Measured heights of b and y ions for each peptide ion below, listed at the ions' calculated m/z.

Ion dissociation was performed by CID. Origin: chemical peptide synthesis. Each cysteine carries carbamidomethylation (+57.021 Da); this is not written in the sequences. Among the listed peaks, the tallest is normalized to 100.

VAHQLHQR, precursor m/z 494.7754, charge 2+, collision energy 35
mz 171.113 abund 1 "b2"
mz 175.119 abund 4 "y1"
mz 303.178 abund 9 "y2"
mz 308.172 abund 9 "b3"
mz 341.193 abund 2 "y5^2"
mz 407.720 abund 4 "b7^2"
mz 409.723 abund 100 "y6^2"
mz 436.230 abund 11 "b4"
mz 440.236 abund 18 "y3"
mz 445.241 abund 26 "y7^2"
mz 549.314 abund 9 "b5"
mz 553.320 abund 20 "y4"
mz 681.379 abund 23 "y5"
mz 686.373 abund 8 "b6"
mz 814.432 abund 5 "b7"
mz 818.438 abund 5 "y6"

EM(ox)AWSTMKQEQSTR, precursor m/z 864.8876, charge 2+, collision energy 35
mz 491.257 abund 38 "y4"
mz 598.290 abund 12 "y10^2"
mz 620.300 abund 50 "y5"
mz 691.330 abund 38 "y11^2"
mz 727.308 abund 62 "b12^2"
mz 748.358 abund 88 "y6"
mz 800.366 abund 62 "y13^2"
mz 876.453 abund 62 "y7"
mz 1007.494 abund 50 "y8"
mz 1108.542 abund 62 "y9"
mz 1109.475 abund 38 "b9"
mz 1195.574 abund 100 "y10"
mz 1381.653 abund 25 "y11"

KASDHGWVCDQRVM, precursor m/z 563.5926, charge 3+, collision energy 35
mz 249.127 abund 2 "y2"
mz 270.132 abund 3 "b5^2"
mz 298.643 abund 2 "b6^2"
mz 324.660 abund 1 "y5^2"
mz 391.683 abund 36 "b7^2"
mz 402.198 abund 7 "b4"
mz 405.228 abund 31 "y3"
mz 441.217 abund 43 "b8^2"
mz 454.210 abund 17 "y7^2"
mz 521.232 abund 28 "b9^2"
mz 533.286 abund 64 "y4"
mz 539.257 abund 16 "b5"
mz 547.250 abund 7 "y8^2"
mz 575.760 abund 3 "y9^2"
mz 578.746 abund 30 "b10^2"
mz 596.279 abund 7 "b6"
mz 642.775 abund 4 "b11^2"
mz 644.290 abund 12 "y10^2"
mz 648.313 abund 38 "y5"
mz 701.803 abund 2 "y11^2"
mz 720.826 abund 7 "b12^2"
mz 745.319 abund 27 "y12^2"
mz 770.360 abund 31 "b13^2"
mz 780.838 abund 100 "y13^2"
mz 782.358 abund 34 "b7"
mz 808.344 abund 91 "y6"
mz 881.426 abund 13 "b8"
mz 907.412 abund 32 "y7"
mz 1093.492 abund 2 "y8"
mz 1150.513 abund 4 "y9"

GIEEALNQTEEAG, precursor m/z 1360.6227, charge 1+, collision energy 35
mz 613.319 abund 3 "b6"
mz 634.268 abund 2 "y6"
mz 727.362 abund 5 "b7"
mz 748.311 abund 6 "y7"
mz 855.421 abund 12 "b8"
mz 861.395 abund 3 "y8"
mz 932.432 abund 3 "y9"
mz 956.468 abund 14 "b9"
mz 1061.475 abund 3 "y10"
mz 1085.511 abund 22 "b10"
mz 1190.517 abund 3 "y11"
mz 1214.554 abund 46 "b11"
mz 1285.591 abund 100 "b12"

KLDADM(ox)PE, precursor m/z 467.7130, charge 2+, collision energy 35
mz 242.186 abund 3 "b2"
mz 245.113 abund 85 "y2"
mz 345.660 abund 3 "b6^2"
mz 357.213 abund 6 "b3"
mz 392.149 abund 9 "y3"
mz 394.186 abund 3 "b7^2"
mz 428.250 abund 5 "b4"
mz 507.176 abund 3 "y4"
mz 543.277 abund 11 "b5"
mz 578.213 abund 4 "y5"
mz 690.313 abund 100 "b6"
mz 693.240 abund 5 "y6"
mz 806.324 abund 1 "y7"

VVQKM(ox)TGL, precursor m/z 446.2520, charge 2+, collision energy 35
mz 132.102 abund 2 "y1"
mz 189.123 abund 4 "y2"
mz 199.144 abund 37 "b2"
mz 290.171 abund 2 "y3"
mz 327.203 abund 17 "b3"
mz 347.184 abund 45 "y6^2"
mz 352.194 abund 3 "b6^2"
mz 380.705 abund 20 "b7^2"
mz 396.718 abund 20 "y7^2"
mz 437.206 abund 87 "y4"
mz 565.301 abund 32 "y5"
mz 602.333 abund 6 "b5"
mz 693.360 abund 100 "y6"
mz 703.381 abund 9 "b6"
mz 760.402 abund 10 "b7"
mz 792.428 abund 2 "y7"

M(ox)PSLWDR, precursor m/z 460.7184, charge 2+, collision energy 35
mz 175.119 abund 31 "y1"
mz 245.095 abund 56 "b2"
mz 290.146 abund 67 "y2"
mz 332.127 abund 8 "b3"
mz 338.674 abund 3 "y5^2"
mz 387.201 abund 21 "y6^2"
mz 445.212 abund 11 "b4"
mz 476.225 abund 94 "y3"
mz 589.309 abund 45 "y4"
mz 631.291 abund 4 "b5"
mz 676.341 abund 100 "y5"
mz 746.318 abund 19 "b6"
mz 773.394 abund 32 "y6"

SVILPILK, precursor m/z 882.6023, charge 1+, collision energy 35
mz 260.197 abund 5 "y2"
mz 300.192 abund 7 "b3"
mz 373.281 abund 2 "y3"
mz 413.276 abund 7 "b4"
mz 470.334 abund 100 "y4"
mz 510.329 abund 13 "b5"
mz 583.418 abund 21 "y5"
mz 623.413 abund 29 "b6"
mz 696.502 abund 14 "y6"
mz 736.497 abund 11 "b7"

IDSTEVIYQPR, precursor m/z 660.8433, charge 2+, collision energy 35
mz 229.118 abund 4 "b2"
mz 272.172 abund 39 "y2"
mz 316.150 abund 2 "b3"
mz 400.230 abund 47 "y3"
mz 417.198 abund 5 "b4"
mz 546.241 abund 20 "b5"
mz 563.294 abund 100 "y4"
mz 645.309 abund 38 "b6"
mz 676.378 abund 84 "y5"
mz 758.393 abund 37 "b7"
mz 775.446 abund 61 "y6"
mz 904.489 abund 21 "y7"
mz 921.456 abund 29 "b8"
mz 1005.536 abund 7 "y8"
mz 1049.515 abund 45 "b9"
mz 1092.568 abund 15 "y9"
mz 1207.595 abund 2 "y10"

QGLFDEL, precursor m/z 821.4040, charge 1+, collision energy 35
mz 261.145 abund 2 "y2"
mz 299.171 abund 8 "b3"
mz 376.171 abund 12 "y3"
mz 446.240 abund 12 "b4"
mz 523.240 abund 20 "y4"
mz 561.267 abund 27 "b5"
mz 636.324 abund 5 "y5"
mz 690.309 abund 100 "b6"
mz 693.345 abund 2 "y6"

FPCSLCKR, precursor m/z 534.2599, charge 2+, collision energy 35
mz 175.119 abund 6 "y1"
mz 245.128 abund 3 "b2"
mz 303.214 abund 2 "y2"
mz 405.159 abund 6 "b3"
mz 412.199 abund 27 "y6^2"
mz 460.726 abund 100 "y7^2"
mz 463.245 abund 8 "y3"
mz 492.191 abund 5 "b4"
mz 576.329 abund 7 "y4"
mz 605.275 abund 1 "b5"
mz 663.361 abund 19 "y5"
mz 765.306 abund 2 "b6"
mz 823.391 abund 24 "y6"
mz 893.401 abund 6 "b7"
mz 920.444 abund 4 "y7"

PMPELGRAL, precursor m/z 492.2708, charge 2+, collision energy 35
mz 229.101 abund 25 "b2"
mz 378.224 abund 71 "y7^2"
mz 391.205 abund 2 "b7^2"
mz 416.262 abund 6 "y4"
mz 426.723 abund 7 "b8^2"
mz 443.744 abund 5 "y8^2"
mz 455.196 abund 2 "b4"
mz 529.346 abund 5 "y5"
mz 568.280 abund 3 "b5"
mz 658.388 abund 1 "y6"
mz 755.441 abund 100 "y7"

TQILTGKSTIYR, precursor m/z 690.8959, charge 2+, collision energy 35
mz 230.114 abund 31 "b2"
mz 338.182 abund 9 "y2"
mz 343.198 abund 34 "b3"
mz 412.735 abund 2 "y7^2"
mz 451.266 abund 3 "y3"
mz 456.282 abund 9 "b4"
mz 463.259 abund 4 "y8^2"
mz 519.801 abund 12 "y9^2"
mz 522.308 abund 3 "b10^2"
mz 552.314 abund 9 "y4"
mz 557.329 abund 8 "b5"
mz 576.343 abund 36 "y10^2"
mz 603.840 abund 1 "b11^2"
mz 614.351 abund 3 "b6"
mz 639.346 abund 47 "y5"
mz 640.372 abund 18 "y11^2"
mz 742.446 abund 3 "b7"
mz 767.441 abund 15 "y6"
mz 824.462 abund 63 "y7"
mz 829.478 abund 5 "b8"
mz 925.510 abund 100 "y8"
mz 930.525 abund 2 "b9"
mz 1038.594 abund 62 "y9"
mz 1043.609 abund 5 "b10"
mz 1151.678 abund 33 "y10"
mz 1206.673 abund 3 "b11"